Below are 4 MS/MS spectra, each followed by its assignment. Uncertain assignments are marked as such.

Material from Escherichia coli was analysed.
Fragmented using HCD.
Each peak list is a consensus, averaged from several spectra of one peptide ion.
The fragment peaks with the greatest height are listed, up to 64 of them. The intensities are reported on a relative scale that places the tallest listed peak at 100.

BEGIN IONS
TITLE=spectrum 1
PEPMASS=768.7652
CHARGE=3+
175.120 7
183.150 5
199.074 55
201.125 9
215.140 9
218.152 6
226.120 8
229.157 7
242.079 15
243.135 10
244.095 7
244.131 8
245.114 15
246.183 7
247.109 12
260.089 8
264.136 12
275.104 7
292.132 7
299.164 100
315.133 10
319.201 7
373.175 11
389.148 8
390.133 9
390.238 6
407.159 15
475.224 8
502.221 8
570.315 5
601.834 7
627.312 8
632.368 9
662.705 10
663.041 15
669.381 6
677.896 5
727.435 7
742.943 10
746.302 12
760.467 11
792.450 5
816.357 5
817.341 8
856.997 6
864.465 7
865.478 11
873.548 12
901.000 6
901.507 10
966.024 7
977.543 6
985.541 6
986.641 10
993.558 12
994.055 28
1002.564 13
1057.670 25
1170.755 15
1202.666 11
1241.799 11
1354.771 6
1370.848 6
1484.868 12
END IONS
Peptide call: ATKQYDINEAIALLKELATAK - secure
Modified residues: none | Intensity explained: 35% | Cleavages seen: 15 of 20 | Source protein: Large ribosomal subunit protein uL1 (rplA, P0A7L0) | Taxon: Escherichia coli
Fragment assignments: {"218.152": "y(2)", "319.201": "y(3)", "390.238": "y(4)", "632.368": "y(6)", "760.467": "y(7)", "873.548": "y(8)", "986.641": "y(9)", "1057.670": "y(10)", "1170.755": "y(11)", "1241.799": "y(12)", "1370.848": "y(13)", "1484.868": "y(14)", "742.943": "y(14)^2+", "856.997": "y(16)^2+", "1002.564": "y(18)^2+", "901.507": "b(16)^2+", "993.558": "b(18)^2+", "201.125": "y(2)-NH3", "994.055": "y(18)-NH3^2+", "226.120": "internal-ATA-H2O", "244.131": "internal-ATA", "315.133": "internal-NEA", "407.159": "internal-QYD"}

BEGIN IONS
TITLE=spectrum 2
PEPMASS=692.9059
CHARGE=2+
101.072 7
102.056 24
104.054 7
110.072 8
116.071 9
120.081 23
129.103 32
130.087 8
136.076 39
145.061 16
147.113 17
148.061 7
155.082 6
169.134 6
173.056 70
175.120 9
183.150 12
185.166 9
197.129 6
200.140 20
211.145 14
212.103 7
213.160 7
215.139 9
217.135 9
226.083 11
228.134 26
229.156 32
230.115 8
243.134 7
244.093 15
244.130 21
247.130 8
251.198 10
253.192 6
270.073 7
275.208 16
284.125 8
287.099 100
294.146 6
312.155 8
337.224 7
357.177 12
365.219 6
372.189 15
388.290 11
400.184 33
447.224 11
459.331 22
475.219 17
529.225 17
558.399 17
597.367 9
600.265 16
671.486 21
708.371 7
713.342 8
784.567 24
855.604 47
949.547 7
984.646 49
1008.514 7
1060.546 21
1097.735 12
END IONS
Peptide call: E(co2)NLEALLVALKK - favoured or ENLE(co2)ALLVALKK - outside chance
Same sequence; the site is what is uncertain.
Source protein: Large ribosomal subunit protein uL1 (rplA, P0A7L0) | Taxon: Escherichia coli
Fragment assignments (top candidate): {"147.113": "y(1)", "275.208": "y(2)", "388.290": "y(3)", "459.331": "y(4)", "558.399": "y(5)", "671.486": "y(6)", "784.567": "y(7)", "855.604": "y(8)", "984.646": "y(9)", "1097.735": "y(10)", "129.103": "y(1)-H2O", "130.087": "y(1)-NH3", "270.073": "b(2)-H2O", "357.177": "internal-NLE", "102.056": "E immonium"}

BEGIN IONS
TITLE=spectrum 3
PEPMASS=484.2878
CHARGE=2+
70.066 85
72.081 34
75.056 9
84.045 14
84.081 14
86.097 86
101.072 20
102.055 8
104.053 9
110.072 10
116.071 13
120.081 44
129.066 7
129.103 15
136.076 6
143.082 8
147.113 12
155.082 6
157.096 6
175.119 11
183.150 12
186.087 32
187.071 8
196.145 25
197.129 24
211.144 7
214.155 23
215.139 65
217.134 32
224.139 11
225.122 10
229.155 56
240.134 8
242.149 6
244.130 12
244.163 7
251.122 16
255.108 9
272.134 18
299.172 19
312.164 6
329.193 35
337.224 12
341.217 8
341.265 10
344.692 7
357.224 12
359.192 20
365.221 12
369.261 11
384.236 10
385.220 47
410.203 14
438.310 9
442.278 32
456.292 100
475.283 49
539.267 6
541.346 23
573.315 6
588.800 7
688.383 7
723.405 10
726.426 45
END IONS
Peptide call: QLGQVLGPR - secure
Modified residues: none | Intensity explained: 40% | Cleavages seen: 6 of 8 | Source protein: Large ribosomal subunit protein uL1 (rplA, P0A7L0) | Taxon: Escherichia coli
Fragment assignments: {"175.119": "y(1)", "329.193": "y(3)", "442.278": "y(4)", "541.346": "y(5)", "726.426": "y(7)", "242.149": "b(2)", "299.172": "b(3)", "312.164": "y(3)-NH3", "224.139": "b(2)-H2O", "225.122": "b(2)-NH3", "410.203": "b(4)-NH3", "101.072": "a(1)", "214.155": "a(2)", "475.283": "prec-H2O^2+", "341.217": "internal-QVL", "70.066": "P immonium", "72.081": "V immonium", "84.045": "Q-NH3 immonium", "86.097": "L/I immonium"}

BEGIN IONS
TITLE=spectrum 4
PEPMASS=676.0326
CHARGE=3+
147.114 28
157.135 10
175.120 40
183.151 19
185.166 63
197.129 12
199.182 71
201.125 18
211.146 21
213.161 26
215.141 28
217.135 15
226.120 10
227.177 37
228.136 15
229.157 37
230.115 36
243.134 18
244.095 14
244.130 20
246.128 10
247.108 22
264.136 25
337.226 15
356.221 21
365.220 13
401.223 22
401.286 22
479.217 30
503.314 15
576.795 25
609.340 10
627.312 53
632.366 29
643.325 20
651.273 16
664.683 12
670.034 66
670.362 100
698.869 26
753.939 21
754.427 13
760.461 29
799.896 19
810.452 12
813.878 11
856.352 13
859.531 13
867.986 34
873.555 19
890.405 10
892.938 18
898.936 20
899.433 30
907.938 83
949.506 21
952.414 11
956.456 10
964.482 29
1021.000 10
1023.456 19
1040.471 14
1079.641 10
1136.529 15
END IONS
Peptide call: QYDINEAIALLKELATAK + a sodium ion in place of a proton (+21.982 Da) (site open) - secure
Source protein: Large ribosomal subunit protein uL1 (rplA, P0A7L0) | Taxon: Escherichia coli
Fragment assignments: {"147.114": "y(1)", "503.314": "y(5)", "632.366": "y(6)", "760.461": "y(7)", "873.555": "y(8)", "753.939": "y(14)^2+", "867.986": "y(16)^2+", "949.506": "y(17)^2+", "856.352": "b(7)", "1040.471": "b(9)", "201.125": "y(2)-NH3", "952.414": "b(8)-NH3", "1023.456": "b(9)-NH3", "1136.529": "b(10)-NH3", "264.136": "a(2)", "670.034": "prec-H2O^3+", "670.362": "prec-NH3^3+", "226.120": "internal-ATA-H2O", "244.130": "internal-ATA"}